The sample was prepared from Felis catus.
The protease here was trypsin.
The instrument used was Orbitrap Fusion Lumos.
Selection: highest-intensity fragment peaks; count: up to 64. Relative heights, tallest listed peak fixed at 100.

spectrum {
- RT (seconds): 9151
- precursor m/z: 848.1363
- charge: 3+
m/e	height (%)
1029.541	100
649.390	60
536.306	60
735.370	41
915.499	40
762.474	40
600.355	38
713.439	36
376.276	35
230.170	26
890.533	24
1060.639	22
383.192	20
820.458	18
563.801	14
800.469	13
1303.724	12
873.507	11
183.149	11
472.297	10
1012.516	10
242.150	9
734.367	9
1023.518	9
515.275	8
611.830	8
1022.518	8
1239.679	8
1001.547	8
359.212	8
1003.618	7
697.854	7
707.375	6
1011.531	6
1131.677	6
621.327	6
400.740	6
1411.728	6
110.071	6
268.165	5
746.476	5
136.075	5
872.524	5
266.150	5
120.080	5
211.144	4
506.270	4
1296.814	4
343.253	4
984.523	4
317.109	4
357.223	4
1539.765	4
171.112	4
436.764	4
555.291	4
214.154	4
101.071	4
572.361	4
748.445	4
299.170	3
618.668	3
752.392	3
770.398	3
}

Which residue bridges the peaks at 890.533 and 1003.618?
A gap of 113.085 fits leucine or isoleucine (L/I), residue mass 113.084.

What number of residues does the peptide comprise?
Residue count: 19.

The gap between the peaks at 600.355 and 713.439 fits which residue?
Difference 113.084, in line with leucine or isoleucine (L/I) (residue mass 113.084).

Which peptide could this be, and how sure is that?
* (+229.16)-ELQLSDNPLGDAGLQLLC(+57.02)K(+229.16) (99%)

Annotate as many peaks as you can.
101.071 is imm(Q); 171.112 is internal-LG; 183.149 is internal-PL-28; 211.144 is internal-PL; 214.154 is internal-LQ-28; 230.170 is whole tag; 242.150 is internal-LQ; 268.165 is internal-PLG; 299.170 is internal-GLQ; 317.109 is internal-SDN; 359.212 is b1; 376.276 is y1; 383.192 is internal-PLGD; 472.297 is b2; 536.306 is y2; 572.361 is a3; 600.355 is b3; 649.390 is y3; 713.439 is b4; 762.474 is y4; 800.469 is b5; 873.507 is y5-17; 890.533 is y5; 915.499 is b6; 1001.547 is a7; 1003.618 is y6; 1011.531 is b7-18; 1012.516 is b7-17; 1029.541 is b7; 1060.639 is y7; 1131.677 is y8; 1239.679 is b9; 1303.724 is y10; 1411.728 is b11

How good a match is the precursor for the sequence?
A theoretical m/z of 848.1365 puts the error at -0.3 ppm.

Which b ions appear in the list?
b1, b2, b3, b4, b5, b6, b7, b9 and b11.

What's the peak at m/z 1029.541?
m/z 1029.541, ion b7, the first 7 residues (ELQLSDN), charge 1+.